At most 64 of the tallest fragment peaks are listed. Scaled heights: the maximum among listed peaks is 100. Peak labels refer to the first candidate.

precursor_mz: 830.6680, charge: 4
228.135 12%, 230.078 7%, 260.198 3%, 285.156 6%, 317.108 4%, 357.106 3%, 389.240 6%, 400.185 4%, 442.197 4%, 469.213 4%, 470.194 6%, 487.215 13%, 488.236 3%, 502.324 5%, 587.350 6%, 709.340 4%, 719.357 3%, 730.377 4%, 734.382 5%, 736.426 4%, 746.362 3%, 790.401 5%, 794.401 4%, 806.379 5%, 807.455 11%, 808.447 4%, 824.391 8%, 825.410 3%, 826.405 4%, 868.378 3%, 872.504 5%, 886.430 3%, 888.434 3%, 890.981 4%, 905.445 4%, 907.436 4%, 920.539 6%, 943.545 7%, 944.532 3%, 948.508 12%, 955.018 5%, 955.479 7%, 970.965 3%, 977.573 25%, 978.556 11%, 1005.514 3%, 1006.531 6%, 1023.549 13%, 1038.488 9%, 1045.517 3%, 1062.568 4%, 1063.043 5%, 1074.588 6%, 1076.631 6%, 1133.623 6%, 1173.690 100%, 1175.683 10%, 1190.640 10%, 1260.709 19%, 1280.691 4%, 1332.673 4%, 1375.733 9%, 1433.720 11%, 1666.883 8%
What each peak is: {"948.508": "y8", "1133.623": "y9", "1280.691": "y10", "1666.883": "y13", "955.018": "y15²⁺", "228.135": "b2", "824.391": "b8", "1038.488": "b10", "719.357": "b7-H2O", "806.379": "b8-H2O", "905.445": "b9-H2O", "826.405": "precursor-NH3⁴⁺"}
Ranking:
1. NIIHGSDSVDSANTEISLWFK[Carbamidomethyl]PEELVSFK [0.35]
Precursor neutral mass: 3318.643 Da

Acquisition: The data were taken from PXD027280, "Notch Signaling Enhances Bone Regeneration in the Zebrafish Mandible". The material is from Danio rerio. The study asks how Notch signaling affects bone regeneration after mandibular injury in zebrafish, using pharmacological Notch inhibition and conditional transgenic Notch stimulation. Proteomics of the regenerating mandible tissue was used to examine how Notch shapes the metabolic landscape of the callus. Recorded for this sample: material: regenerating mandible tissue. The proteins were cleaved with trypsin. Instrument: Q Exactive HF. Fragments with a clear isotope pattern were recalculated as singly charged ions.